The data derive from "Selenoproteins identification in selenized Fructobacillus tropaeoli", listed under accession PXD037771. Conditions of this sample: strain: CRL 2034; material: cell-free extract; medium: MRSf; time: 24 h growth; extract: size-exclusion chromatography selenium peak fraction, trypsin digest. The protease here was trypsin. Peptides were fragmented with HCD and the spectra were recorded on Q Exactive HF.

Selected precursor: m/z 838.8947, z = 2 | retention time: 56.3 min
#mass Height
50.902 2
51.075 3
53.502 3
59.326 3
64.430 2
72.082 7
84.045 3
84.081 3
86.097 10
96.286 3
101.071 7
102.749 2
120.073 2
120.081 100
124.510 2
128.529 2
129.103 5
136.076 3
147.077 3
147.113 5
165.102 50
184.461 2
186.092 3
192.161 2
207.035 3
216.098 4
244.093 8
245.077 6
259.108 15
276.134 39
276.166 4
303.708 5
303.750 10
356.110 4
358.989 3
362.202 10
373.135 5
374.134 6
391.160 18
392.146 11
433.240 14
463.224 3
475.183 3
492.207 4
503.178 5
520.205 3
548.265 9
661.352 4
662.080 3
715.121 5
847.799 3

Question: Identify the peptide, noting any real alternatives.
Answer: FQDEFVSYLDASQK [very strong, 99%]

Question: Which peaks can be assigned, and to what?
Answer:
72.082: immonium V
84.045: immonium E-H2O
84.081: immonium K-NH3
86.097: immonium L/I
101.071: immonium Q
120.081: immonium F
129.103: y_1-H2O+
136.076: immonium Y
147.113: y_1+
216.098: int(SQ)
244.093: int(QD)
245.077: int(DE)
259.108: b_2-NH3+
276.134: b_2+
362.202: y_3+
373.135: int(QDE)
374.134: b_3-NH3+
391.160: b_3+
392.146: int(DEF)
433.240: y_4+
492.207: a_4+
503.178: b_4-NH3+
520.205: b_4+
548.265: y_5+
661.352: y_6+

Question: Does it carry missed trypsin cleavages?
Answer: Missed sites: 0.

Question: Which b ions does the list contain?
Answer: b2, b3 and b4.

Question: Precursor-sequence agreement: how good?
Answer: Since the calculated m/z is 838.8938, the error works out to +1.1 ppm.